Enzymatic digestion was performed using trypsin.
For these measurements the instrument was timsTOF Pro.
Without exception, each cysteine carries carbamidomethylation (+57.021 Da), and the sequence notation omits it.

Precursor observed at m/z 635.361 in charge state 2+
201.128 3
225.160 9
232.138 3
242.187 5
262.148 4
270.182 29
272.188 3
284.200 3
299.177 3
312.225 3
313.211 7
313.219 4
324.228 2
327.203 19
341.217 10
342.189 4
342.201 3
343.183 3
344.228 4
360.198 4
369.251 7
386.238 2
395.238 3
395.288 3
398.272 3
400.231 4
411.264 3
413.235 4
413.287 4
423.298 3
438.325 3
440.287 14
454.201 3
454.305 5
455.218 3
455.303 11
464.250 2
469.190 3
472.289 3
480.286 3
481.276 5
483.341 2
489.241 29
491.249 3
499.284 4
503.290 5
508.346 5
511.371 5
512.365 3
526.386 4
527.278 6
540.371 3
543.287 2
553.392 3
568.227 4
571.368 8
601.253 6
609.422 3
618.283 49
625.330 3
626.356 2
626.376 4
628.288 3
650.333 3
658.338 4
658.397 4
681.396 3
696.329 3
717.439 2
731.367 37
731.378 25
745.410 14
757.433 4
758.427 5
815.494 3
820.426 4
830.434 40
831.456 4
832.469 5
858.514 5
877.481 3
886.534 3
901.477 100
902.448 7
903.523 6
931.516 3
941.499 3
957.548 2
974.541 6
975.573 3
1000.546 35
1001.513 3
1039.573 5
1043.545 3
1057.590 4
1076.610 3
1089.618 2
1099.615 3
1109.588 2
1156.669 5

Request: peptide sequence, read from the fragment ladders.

The precursor ion (m/z 635.361, charge 2+) has a neutral mass of 1268.707 Da.

In the y series, reading runs from the C-terminus and begins at water plus a proton (19.018):
y2 232.138: +213.120 = possibly G + R, or N + V (order not shown)
y3 360.198: +128.060 = Q
y4 489.241: +129.043 = E
y5 618.283: +129.042 = E
y6 731.367: +113.084 = L/I
y7 830.434: +99.067 = V
y8 901.477: +71.043 = A
y9 1000.546: +99.069 = V
y10 1099.615: +99.069 = V
Step from the final y ion to the whole peptide (MH+): 170.10 = possibly A + V, or G + L/I (order not shown)

From a start of one proton (1.007), the b ions read from the N-terminal end:
b ion 270.182: +269.175 = possibly L/I + R (order not shown)
b ion 369.251: +99.069 = V
b ion 440.287: +71.036 = A

Reading, N- to C-terminus: (170.10 Da)VVAVLEEQ(213.120 Da) (unresolved stretches are given as masses). I and L are not distinguished.

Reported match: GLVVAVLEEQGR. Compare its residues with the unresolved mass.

170.10: GL, 170.106 by calculation
213.120: GR, 213.123 by calculation
Total: 1268.709 Da calculated, 1268.707 Da from the precursor.

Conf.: confident, 99%
Peaks accounted for: y2 = 232.138, a3 = 242.187, b3 = 270.182, int. LVV = 312.225, y3-H2O = 342.189, int. VLE = 342.201, y3 = 360.198, b4 = 369.251, b5 = 440.287, y4 = 489.241, y5-NH3 = 601.253, y5 = 618.283, parent-H2O++ = 626.356, y6 = 731.367, y7 = 830.434, y8 = 901.477, y9 = 1000.546, y10 = 1099.615